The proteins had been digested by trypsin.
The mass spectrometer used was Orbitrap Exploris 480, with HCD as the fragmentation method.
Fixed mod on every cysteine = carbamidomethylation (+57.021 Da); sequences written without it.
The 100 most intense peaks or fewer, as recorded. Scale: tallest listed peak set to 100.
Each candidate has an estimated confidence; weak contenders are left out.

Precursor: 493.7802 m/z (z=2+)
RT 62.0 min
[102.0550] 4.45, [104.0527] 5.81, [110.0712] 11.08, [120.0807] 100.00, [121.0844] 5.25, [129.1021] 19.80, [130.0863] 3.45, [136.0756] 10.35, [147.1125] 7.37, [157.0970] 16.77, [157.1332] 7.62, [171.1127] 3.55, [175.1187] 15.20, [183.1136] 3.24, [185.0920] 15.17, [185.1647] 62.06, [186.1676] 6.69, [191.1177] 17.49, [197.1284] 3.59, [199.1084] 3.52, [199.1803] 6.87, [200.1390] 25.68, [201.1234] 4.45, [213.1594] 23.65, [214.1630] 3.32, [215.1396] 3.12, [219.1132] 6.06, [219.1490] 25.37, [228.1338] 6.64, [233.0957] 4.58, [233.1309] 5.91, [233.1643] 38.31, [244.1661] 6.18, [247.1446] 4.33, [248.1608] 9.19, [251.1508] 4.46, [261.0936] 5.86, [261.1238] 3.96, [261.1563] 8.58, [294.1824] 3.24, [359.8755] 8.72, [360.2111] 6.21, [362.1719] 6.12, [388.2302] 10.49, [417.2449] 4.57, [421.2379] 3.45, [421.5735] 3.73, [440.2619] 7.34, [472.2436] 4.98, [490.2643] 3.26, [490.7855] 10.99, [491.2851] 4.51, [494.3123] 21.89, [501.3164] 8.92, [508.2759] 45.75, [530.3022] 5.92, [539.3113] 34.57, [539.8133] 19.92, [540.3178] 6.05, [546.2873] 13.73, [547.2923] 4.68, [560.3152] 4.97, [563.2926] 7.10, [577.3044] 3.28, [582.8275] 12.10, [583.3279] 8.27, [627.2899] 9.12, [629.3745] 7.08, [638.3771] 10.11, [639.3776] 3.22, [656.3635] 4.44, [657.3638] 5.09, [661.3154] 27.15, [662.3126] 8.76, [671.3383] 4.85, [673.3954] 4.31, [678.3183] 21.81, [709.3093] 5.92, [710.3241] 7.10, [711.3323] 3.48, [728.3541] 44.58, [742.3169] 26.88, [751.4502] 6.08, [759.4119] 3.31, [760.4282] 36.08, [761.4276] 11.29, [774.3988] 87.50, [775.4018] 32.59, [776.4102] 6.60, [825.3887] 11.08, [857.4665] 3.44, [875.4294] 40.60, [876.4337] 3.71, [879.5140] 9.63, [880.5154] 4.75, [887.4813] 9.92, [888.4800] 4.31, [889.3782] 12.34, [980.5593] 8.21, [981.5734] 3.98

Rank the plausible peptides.
VILDEIER
Posterior probability: 99%

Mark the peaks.
y6 774.3988
a2 185.1647
y6 13C 775.4018
y5 661.3154
b2 213.1594
y1 175.1187
y4 546.2873
y7 887.4813
y5 13C 662.3126
a2 13C 186.1676
y6 13C2 776.4102
y4 13C 547.2923
y3 417.2449
immonium E 102.0550
y7 13C 888.4800
b2 13C 214.1630
Probable co-eluting peptide: FAPSPTGALHIGGVR, 3+, precursor 493.94. Ions: b2 219.1132, y4 388.2302, y5 501.3164, y9 879.5140, y10 980.5593